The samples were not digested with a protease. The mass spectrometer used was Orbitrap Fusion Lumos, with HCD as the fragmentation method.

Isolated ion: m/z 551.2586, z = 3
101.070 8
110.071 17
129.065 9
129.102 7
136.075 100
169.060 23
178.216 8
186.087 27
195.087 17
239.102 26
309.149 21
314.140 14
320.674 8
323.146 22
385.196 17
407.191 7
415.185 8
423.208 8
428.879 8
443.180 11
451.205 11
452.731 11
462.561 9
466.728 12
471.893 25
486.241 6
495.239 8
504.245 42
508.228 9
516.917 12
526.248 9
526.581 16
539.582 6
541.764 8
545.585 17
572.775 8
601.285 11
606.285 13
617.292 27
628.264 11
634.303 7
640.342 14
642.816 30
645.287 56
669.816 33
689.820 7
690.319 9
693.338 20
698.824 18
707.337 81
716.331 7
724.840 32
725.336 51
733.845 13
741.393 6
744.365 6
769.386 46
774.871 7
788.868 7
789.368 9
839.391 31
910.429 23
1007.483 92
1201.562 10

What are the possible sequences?
#1 GQQHGHPATRVDEYG [firm]

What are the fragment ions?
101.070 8 imm Q
110.071 17 imm H
129.065 9 n/a
129.102 7 n/a
136.075 100 imm Y
169.060 23 b2-NH3
178.216 8 n/a
186.087 27 b2
195.087 17 internal HG
239.102 26 y2
309.149 21 n/a
314.140 14 n/a
320.674 8 n/a
323.146 22 b6²⁺
385.196 17 n/a
407.191 7 b8²⁺
415.185 8 n/a
423.208 8 a4
428.879 8 n/a
443.180 11 n/a
451.205 11 b4
452.731 11 n/a
462.561 9 n/a
466.728 12 n/a
471.893 25 n/a
486.241 6 n/a
495.239 8 y9-H2O²⁺
504.245 42 y9²⁺
508.228 9 b5
516.917 12 n/a
526.248 9 n/a
526.581 16 n/a
539.582 6 n/a
541.764 8 n/a
545.585 17 precursor-NH3³⁺
572.775 8 y10²⁺
601.285 11 y11²⁺
606.285 13 n/a
617.292 27 a6
628.264 11 b6-NH3
634.303 7 b12-NH3²⁺
640.342 14 internal PATRVD
642.816 30 b12²⁺
645.287 56 b6
669.816 33 y12²⁺
689.820 7 n/a
690.319 9 n/a
693.338 20 n/a
698.824 18 b13-NH3²⁺
707.337 81 b13²⁺
716.331 7 n/a
724.840 32 y13-H2O²⁺
725.336 51 y13-NH3²⁺
733.845 13 y13²⁺
741.393 6 n/a
744.365 6 n/a
769.386 46 n/a
774.871 7 n/a
788.868 7 b14²⁺
789.368 9 b14²⁺ iso1
839.391 31 y7
910.429 23 y8
1007.483 92 y9
1201.562 10 y11

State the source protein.
Dehydrin (Dhn6, Q0GA59, Hordeum vulgare), residues 6 to 20; it is shared, with other genes numbering 2.